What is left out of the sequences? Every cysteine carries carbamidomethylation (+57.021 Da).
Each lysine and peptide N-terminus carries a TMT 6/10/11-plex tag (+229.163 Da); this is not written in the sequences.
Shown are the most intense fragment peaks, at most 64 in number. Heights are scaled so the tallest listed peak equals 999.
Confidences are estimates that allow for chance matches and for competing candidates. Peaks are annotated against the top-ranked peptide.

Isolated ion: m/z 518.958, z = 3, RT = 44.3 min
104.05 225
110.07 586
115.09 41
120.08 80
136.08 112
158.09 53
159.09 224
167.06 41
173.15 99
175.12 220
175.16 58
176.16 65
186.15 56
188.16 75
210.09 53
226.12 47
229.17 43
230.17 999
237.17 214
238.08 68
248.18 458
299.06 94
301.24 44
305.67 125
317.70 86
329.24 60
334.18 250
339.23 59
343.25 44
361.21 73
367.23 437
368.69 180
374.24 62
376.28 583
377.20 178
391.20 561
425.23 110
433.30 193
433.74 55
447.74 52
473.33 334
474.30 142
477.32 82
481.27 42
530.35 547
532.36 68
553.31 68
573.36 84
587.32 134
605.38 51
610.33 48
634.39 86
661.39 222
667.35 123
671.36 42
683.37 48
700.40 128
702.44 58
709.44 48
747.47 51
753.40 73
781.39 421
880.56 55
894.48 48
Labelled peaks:
y1: 376.28
y2: 473.33
y2++: 237.17
y3: 530.35
y4: 661.39
b1: 367.23
b2: 553.31
b3: 610.33
b3++: 305.67
b4: 667.35
b4++: 334.18
b5: 781.39
b5++: 391.20
b6: 894.48
b6++: 447.74
a1: 339.23
a5: 753.40
immonium M: 104.05
immonium H: 110.07
immonium W: 159.09
tag ion: 230.17
Peptide candidates:
#1 HWGGNIMGPK (confident)
Calculated monoisotopic mass: 1553.8542 Da
Matched intensity: 62%
Bonds covered: 9 of 9
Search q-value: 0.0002
Order not fixed by the main ion series: none

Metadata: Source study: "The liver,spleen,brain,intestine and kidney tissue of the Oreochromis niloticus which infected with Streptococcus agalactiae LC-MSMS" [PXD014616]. Sample organism: Oreochromis niloticus niloticus. Sample conditions: fraction: 10. Digestion was done with trypsin. Spectra were acquired by HCD fragmentation; the instrument was Q Exactive.